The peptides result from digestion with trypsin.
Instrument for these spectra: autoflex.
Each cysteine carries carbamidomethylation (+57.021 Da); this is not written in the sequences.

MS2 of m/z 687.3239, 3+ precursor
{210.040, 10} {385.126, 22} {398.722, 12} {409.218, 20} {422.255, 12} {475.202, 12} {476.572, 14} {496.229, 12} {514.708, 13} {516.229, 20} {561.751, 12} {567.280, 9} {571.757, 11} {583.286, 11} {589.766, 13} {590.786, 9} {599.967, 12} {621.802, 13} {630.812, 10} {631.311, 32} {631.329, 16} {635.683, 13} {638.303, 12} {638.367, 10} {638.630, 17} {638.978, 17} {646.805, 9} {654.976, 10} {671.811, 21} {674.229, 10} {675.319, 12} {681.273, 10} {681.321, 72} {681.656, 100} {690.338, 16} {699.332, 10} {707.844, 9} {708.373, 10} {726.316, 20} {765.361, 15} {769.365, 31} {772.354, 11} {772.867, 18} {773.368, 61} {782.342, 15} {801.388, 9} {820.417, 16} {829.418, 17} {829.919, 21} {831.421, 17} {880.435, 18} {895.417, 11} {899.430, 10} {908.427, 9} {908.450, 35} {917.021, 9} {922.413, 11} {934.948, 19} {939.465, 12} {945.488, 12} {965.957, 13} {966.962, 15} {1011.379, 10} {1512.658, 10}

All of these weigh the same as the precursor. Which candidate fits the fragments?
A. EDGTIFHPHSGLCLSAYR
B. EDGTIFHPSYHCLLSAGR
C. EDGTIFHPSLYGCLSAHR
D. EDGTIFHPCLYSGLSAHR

Chosen: A (EDGTIFHPHSGLCLSAYR).

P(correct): 99%
Peak assignments: 409.218 is y(3), 516.229 is b(5), 589.766 is b(11)++, 621.802 is y(11)-H2O++, 630.812 is y(11)++, 681.321 is precursor-H2O+++, 681.656 is precursor-NH3+++, 690.338 is y(12)-H2O++, 699.332 is y(12)++, 726.316 is b(13)++, 769.365 is y(6), 772.867 is y(13)++, 782.342 is b(7)-H2O, 820.417 is y(14)-H2O++, 829.418 is y(14)++, 829.919 is y(14)++ isotope, 899.430 is y(16)-H2O++, 908.450 is y(16)++, 939.465 is y(8), 965.957 is y(17)++